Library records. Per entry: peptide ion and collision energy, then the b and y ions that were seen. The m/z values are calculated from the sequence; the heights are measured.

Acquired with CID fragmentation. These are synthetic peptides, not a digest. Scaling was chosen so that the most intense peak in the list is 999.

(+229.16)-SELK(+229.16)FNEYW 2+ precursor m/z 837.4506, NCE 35
317.202 30 b1
368.160 20 y2
446.245 110 b2
458.797 90 b4²⁺
532.331 70 b5²⁺
559.329 30 b3
589.353 290 b6²⁺
611.246 10 y4
614.832 30 y7²⁺
653.874 729 b7²⁺
679.353 30 y8²⁺
735.406 999 b8²⁺
758.314 40 y5
916.587 50 b4
1063.655 40 b5
1115.572 60 y6
1177.698 30 b6
1228.656 80 y7
1306.741 30 b7
1357.699 30 y8

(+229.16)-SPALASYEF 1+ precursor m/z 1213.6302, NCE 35
485.292 180 b3
598.376 370 b4
669.413 470 b5
729.345 10 y6
756.445 370 b6
897.435 310 y8
919.509 350 b7
1048.551 999 b8

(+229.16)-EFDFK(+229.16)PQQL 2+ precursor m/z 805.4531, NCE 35
260.160 10 y2
359.213 110 b1
485.272 110 y4
506.281 80 b2
563.321 330 b5²⁺
611.847 30 b6²⁺
621.308 999 b3
675.877 190 b7²⁺
739.906 380 b8²⁺
768.377 90 b4
842.530 100 y5
989.598 699 y6
1104.625 70 y7
1125.635 320 b5
1251.693 110 y8
1350.746 20 b7

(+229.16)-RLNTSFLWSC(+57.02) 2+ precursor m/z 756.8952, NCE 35
266.081 190 y2
386.271 70 b1
401.243 60 b5²⁺
452.160 140 y3
474.777 340 b6²⁺
499.355 40 b2
531.319 999 b7²⁺
565.244 30 y4
613.398 90 b3
624.359 689 b8²⁺
667.875 999 b9²⁺
712.312 30 y5
714.446 90 b4
799.344 10 y6
801.478 90 b5
948.546 360 b6
1061.630 989 b7
1247.710 400 b8
1334.742 120 b9

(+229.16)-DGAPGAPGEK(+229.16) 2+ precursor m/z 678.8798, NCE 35
345.197 190 b1
376.276 180 y1
402.219 240 b2
442.756 30 y7²⁺
473.256 759 b3
505.318 30 y2
562.340 30 y3
570.308 30 b4
627.330 130 b5
659.393 829 y4
698.367 370 b6
730.430 80 y5
787.451 60 y6
852.441 20 b8
884.504 999 y7
955.541 40 y8
981.484 100 b9
1012.562 210 y9

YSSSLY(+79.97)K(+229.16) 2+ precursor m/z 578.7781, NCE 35
251.103 80 b2
338.135 30 b3
376.276 350 y1
410.214 310 y4²⁺
425.167 40 b4
453.730 490 y5²⁺
497.246 170 y6²⁺
538.251 190 b5
619.305 999 y2
732.389 360 y3
781.280 90 b6
819.422 290 y4
906.453 90 y5
993.486 10 y6

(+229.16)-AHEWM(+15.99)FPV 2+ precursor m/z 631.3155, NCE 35
215.139 390 y2
301.207 10 b1
362.207 210 y3
377.198 70 b4²⁺
438.266 70 b2
450.715 899 b5²⁺
481.215 30 y7²⁺
509.243 60 y4
524.250 999 b6²⁺
567.309 120 b3
572.776 509 b7²⁺
695.322 30 y5
753.388 170 b4
824.365 20 y6
900.424 390 b5
1047.492 879 b6

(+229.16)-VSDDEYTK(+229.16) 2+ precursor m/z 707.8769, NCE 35
329.239 220 b1
376.276 220 y1
416.271 90 b2
477.323 230 y2
531.298 959 b3
640.387 390 y3
646.325 999 b4
769.429 819 y4
775.367 340 b5
884.456 909 y5
938.430 160 b6
999.483 130 y6
1039.478 90 b7
1086.515 639 y7

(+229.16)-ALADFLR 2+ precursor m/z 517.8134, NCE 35
175.119 140 y1
288.203 20 y2
301.207 90 b1
414.291 80 b2
435.271 939 y3
485.328 70 b3
550.298 20 y4
600.355 999 b4
621.336 50 y5
734.420 90 y6
747.424 310 b5
860.508 180 b6

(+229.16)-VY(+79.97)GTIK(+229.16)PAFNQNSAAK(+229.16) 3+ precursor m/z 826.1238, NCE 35
329.239 80 b1
376.276 160 y1
447.313 170 y2
518.350 140 y3
572.268 60 b2
600.843 999 b6²⁺
605.382 190 y4
629.290 60 b3
638.846 140 y10²⁺
684.888 270 b8²⁺
719.425 250 y5
730.337 40 b4
758.422 240 b9²⁺
815.444 220 b10²⁺
817.475 270 y11²⁺
843.422 60 b5
847.484 80 y6
874.017 100 y12²⁺
879.473 250 b11²⁺
924.541 20 y13²⁺
936.495 210 b12²⁺
953.052 120 y14²⁺
961.526 200 y7
980.011 40 b13²⁺
1015.529 40 b14²⁺
1051.048 170 b15²⁺
1074.566 170 y15²⁺
1108.595 150 y8
1179.632 30 y9
1200.679 180 b6
1276.685 569 y10
1368.769 20 b8
1757.939 10 b11

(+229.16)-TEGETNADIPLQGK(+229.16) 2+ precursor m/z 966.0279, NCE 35
331.218 30 b1
376.276 30 y1
433.297 120 y2
460.260 90 b2
517.282 20 b3
561.356 80 y3
646.325 120 b4
674.440 40 y4
747.372 50 b5
771.493 909 y5
861.415 90 b6
884.577 589 y6
932.452 90 b7
999.604 70 y7
1047.479 999 b8
1070.641 60 y8
1160.563 480 b9
1184.684 60 y9
1257.616 30 b10
1285.731 80 y10
1370.700 30 b11
1414.774 10 y11
1471.795 80 y12
1498.759 80 b12
1600.838 20 y13

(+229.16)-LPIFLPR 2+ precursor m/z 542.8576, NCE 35
175.119 30 y1
272.172 40 y2
343.254 470 b1
385.256 20 y3
440.307 20 b2
532.324 30 y4
553.391 50 b3
645.408 20 y5
700.460 160 b4
742.461 999 y6
813.544 230 b5
910.596 20 b6

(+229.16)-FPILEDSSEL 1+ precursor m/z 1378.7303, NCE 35
474.291 30 b2
587.375 170 b3
679.278 10 y6
700.460 190 b4
792.362 20 y7
829.502 310 b5
944.529 999 b6
1002.499 280 y9
1031.561 230 b7
1118.593 200 b8
1247.636 669 b9

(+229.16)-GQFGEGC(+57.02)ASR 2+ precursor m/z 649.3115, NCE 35
262.151 30 y2
287.192 110 b1
333.188 40 y3
415.250 380 b2
493.219 50 y4
550.240 999 y5
562.319 380 b3
619.340 270 b4
679.283 70 y6
736.304 290 y7
748.383 999 b5
805.404 200 b6
883.373 340 y8
965.435 260 b7
1011.431 130 y9
1036.472 280 b8
1123.504 290 b9